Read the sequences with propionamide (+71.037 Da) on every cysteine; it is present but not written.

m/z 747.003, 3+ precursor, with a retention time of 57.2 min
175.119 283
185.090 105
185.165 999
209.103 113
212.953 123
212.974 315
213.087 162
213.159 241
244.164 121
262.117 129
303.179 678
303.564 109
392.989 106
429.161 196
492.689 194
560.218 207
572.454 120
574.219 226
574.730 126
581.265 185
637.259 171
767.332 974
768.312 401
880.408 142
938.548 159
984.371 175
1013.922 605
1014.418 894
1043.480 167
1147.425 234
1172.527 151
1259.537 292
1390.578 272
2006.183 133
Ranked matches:
* IVPDTDAHMSEYIGEYDQR: almost certain
Modified residues: none
Formula: C96H143N25O35S
Monoisotopic mass: 2237.9899 Da
Explained intensity: 70%
Bonds covered: 10 of 18
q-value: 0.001
Species: Bos taurus
Measured neutral mass: 2237.987 Da
Termini: one end was not made by the enzyme
Residues the ladder does not order: I1-V2, P3-H8, G14-E15, Y16-D17
Annotated peaks: {"175.119": "y1", "303.179": "y2", "581.265": "y4", "767.332": "y6", "880.408": "y7", "1043.480": "y8", "1172.527": "y9", "1259.537": "y10", "1390.578": "y11", "1013.922": "y17++", "213.159": "b2", "185.165": "a2", "185.090": "internal PD-CO", "209.103": "internal AH", "213.087": "internal PD", "429.161": "internal PDTD", "637.259": "internal PDTDAH", "1014.418": "y17++ isotope"}

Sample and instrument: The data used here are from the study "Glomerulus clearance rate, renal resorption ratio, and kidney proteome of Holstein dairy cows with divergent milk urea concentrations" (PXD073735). The sample originates from Bos taurus. Sample conditions: strain: German Holstein; material: kidney cortex and medulla; medium: total mixed ration, 15% crude protein. Enzyme: trypsin. Instrument used: Q Exactive HF.